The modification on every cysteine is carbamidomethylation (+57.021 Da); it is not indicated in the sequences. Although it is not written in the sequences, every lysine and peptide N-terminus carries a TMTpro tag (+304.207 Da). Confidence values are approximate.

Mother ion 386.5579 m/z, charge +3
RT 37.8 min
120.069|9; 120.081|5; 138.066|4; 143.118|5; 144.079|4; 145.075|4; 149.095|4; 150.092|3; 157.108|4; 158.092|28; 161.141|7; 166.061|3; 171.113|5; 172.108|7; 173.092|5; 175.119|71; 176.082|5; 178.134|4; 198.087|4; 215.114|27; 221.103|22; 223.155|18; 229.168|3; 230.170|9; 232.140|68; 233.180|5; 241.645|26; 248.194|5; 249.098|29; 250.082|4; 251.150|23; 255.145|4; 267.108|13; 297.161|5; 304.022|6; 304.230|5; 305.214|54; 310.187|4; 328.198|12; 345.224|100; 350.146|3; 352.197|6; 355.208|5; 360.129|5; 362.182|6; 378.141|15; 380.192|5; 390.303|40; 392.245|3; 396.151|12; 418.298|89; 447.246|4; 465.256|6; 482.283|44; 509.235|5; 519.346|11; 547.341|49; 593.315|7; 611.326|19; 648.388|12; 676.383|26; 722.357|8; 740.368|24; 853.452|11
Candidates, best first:
#1 LEEHLGR | firm
PTMs: only the fixed ones
Precursor error: -0.6 ppm
Share of listed intensity explained: 83%
Bond coverage: 6 of 6
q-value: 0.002
Neutral mass: 1156.652 Da
Residues the ladder does not order: none
Assigned peaks:
mz,ion
143.118,internal LG-CO
157.108,y(1)-H2O
158.092,y(1)-NH3
171.113,internal LG
175.119,y(1)
215.114,y(2)-NH3
223.155,internal HL-CO
232.140,y(2)
241.645,y(4) 2+
249.098,internal EH-H2O
251.150,internal HL
267.108,internal EH
297.161,y(5)-H2O 2+
305.214,tag ion
328.198,y(3)-NH3
345.224,y(3)
362.182,internal EHL-H2O
378.141,internal EEH-H2O
380.192,internal EHL
390.303,a(1)
396.151,internal EEH
418.298,b(1)
465.256,y(4)-NH3
482.283,y(4)
509.235,internal EEHL
519.346,a(2)
547.341,b(2)
593.315,y(5)-H2O
611.326,y(5)
648.388,a(3)
676.383,b(3)
722.357,y(6)-H2O
740.368,y(6)

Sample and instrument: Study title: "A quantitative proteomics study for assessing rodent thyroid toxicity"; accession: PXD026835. The sample under study is from Rattus norvegicus. Sample details: strain: Wistar (RjHan:WI), male; material: liver; fraction: 2. Digest: trypsin. Peptides were fragmented with HCD and the spectra were recorded on Q Exactive HF.